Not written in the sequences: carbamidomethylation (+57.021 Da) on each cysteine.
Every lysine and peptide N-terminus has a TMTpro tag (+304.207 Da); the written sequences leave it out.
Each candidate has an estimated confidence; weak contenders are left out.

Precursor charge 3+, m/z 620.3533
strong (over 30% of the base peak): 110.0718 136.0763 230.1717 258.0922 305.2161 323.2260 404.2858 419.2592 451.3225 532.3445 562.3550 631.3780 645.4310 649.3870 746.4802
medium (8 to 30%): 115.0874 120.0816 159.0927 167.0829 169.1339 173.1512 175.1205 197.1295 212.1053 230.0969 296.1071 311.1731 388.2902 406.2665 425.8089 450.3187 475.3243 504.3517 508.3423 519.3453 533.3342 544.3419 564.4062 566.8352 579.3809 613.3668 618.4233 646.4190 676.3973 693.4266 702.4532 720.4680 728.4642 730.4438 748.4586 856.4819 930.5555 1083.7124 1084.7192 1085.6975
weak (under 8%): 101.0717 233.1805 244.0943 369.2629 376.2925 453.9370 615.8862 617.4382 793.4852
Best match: NLLTPCYNQK [99%]
Modifications: only the fixed ones
Formula: C70[13C]14H137N17[15N]4O23S
Precursor error: +6.1 ppm
Cleavages seen: 8 of 9
Species: Mus musculus
Fragment ions: 532.3445 (b2), 451.3225 (y1), 645.4310 (b3), 305.2161 (intact tag), 419.2592 (b1), 136.0763 (imm. Y), 746.4802 (b4), 562.3550 (y2-NH3), 693.4266 (y3), 504.3517 (a2), 579.3809 (y2), 676.3973 (y3-NH3), 728.4642 (b4-H2O), 856.4819 (y4), 101.0717 (imm. Q), 617.4382 (a3)

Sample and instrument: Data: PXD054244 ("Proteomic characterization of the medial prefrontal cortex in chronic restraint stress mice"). The sample was sourced from Mus musculus. Sample details: material: medial prefrontal cortex. For digestion, trypsin was used. MS instrument: Orbitrap Fusion Lumos.